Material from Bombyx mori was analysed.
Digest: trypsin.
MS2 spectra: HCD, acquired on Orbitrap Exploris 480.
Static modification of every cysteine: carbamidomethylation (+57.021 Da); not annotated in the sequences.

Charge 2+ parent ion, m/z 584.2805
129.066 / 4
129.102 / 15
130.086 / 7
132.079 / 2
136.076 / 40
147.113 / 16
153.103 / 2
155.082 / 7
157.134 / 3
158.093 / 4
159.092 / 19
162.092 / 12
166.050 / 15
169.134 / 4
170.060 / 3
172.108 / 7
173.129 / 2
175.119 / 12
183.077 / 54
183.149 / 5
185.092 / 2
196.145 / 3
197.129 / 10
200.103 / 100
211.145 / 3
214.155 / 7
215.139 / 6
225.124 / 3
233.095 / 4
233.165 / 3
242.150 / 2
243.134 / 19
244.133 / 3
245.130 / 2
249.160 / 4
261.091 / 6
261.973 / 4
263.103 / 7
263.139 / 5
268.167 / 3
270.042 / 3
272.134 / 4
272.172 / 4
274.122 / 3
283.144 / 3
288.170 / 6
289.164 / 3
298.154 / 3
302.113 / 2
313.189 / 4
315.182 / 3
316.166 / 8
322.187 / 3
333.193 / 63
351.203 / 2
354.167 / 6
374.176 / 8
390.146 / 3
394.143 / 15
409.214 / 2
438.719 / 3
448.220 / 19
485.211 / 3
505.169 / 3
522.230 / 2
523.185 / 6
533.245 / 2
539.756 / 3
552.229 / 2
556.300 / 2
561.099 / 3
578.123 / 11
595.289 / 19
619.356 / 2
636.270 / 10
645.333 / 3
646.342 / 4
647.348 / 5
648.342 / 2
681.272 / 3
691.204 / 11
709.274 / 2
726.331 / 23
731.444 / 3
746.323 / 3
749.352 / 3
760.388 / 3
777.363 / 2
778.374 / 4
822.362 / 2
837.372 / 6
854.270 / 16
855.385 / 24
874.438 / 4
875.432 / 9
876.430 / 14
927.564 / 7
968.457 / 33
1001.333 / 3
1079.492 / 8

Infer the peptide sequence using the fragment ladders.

The neutral mass is 1166.546 Da for the 2+ precursor at m/z 584.2805.

y ladder as read from the C-terminus, with water plus a proton (19.018) as the base:
y1 147.113: +128.095 = K
y2 333.193: +186.080 = W
y3 448.220: +115.027 = D
y4 595.289: +147.069 = F
y5 726.331: +131.042 = M
y7 968.457: +242.126 = a gap that fits E + L/I, or K + N (order open)
Last y -> MH+ (whole peptide): 199.10 = a gap that fits A + Q (order open)

b ions read from the N-terminal end; the starting point is a proton (1.007):
b2 200.103: +199.096 = a gap that fits A + Q (order open)
b3 313.189: +113.086 = L/I

Joining the ladders at b 313.189 and y 726.331: 129.04 = E

Putting the steps together: [199.096]LEMFDWK. This is not a full sequence. Each L may be isoleucine.

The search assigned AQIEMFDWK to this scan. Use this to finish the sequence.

199.096 Da is AQ, whose residues add up to 199.096.
Peptide mass: 1166.543 Da (calculated).

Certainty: almost certain
Matched peaks: y1 147.113; y2 333.193; y3 448.220; y4 595.289; y5 726.331; y7 968.457; b2 200.103; b3 313.189; y1-H2O 129.102; y1-NH3 130.086; y2-H2O 315.182; y2-NH3 316.166; y8-NH3 1079.492; y8-H2O^2 539.756; b2-NH3 183.077; a2 172.108; internal QI-CO 214.155; internal IE-CO 215.139; internal IE-H2O 225.124; internal EM-CO 233.095; internal QI 242.150; internal IE 243.134; internal EM 261.091; internal FD 263.103; internal DW 302.113; internal IEM 374.176; internal MFD 394.143; internal EMFD 523.185; Imm-W 159.092